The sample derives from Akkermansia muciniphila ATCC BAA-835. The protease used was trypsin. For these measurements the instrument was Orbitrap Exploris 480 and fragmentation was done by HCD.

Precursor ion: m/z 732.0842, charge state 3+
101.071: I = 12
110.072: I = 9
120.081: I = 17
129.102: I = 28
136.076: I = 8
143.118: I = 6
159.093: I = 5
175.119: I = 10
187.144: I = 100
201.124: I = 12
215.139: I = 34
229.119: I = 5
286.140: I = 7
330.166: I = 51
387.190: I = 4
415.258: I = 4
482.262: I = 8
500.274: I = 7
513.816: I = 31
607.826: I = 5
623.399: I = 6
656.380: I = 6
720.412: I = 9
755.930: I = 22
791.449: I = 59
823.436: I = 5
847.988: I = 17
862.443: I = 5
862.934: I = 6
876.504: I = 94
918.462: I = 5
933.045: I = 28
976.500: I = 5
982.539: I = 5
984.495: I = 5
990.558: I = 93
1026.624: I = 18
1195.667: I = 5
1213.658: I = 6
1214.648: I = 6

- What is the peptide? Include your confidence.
  TIDIGIAAQVADGVMVPVLRR, 99%

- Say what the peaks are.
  [(187.144, "a2"), (876.504, "y17^2+"), (990.558, "y19^2+"), (791.449, "y15^2+"), (330.166, "b3"), (215.139, "b2"), (513.816, "y9^2+"), (933.045, "y18^2+"), (755.930, "y14^2+"), (1026.624, "y9"), (847.988, "y16^2+"), (101.071, "Imm-Q"), (201.124, "internal ID-CO"), (175.119, "y1"), (720.412, "y13^2+"), (482.262, "b5-H2O"), (286.140, "internal DIG"), (500.274, "b5"), (656.380, "y12^2+"), (623.399, "y5-NH3"), (229.119, "internal ID"), (1195.667, "y11-NH3")]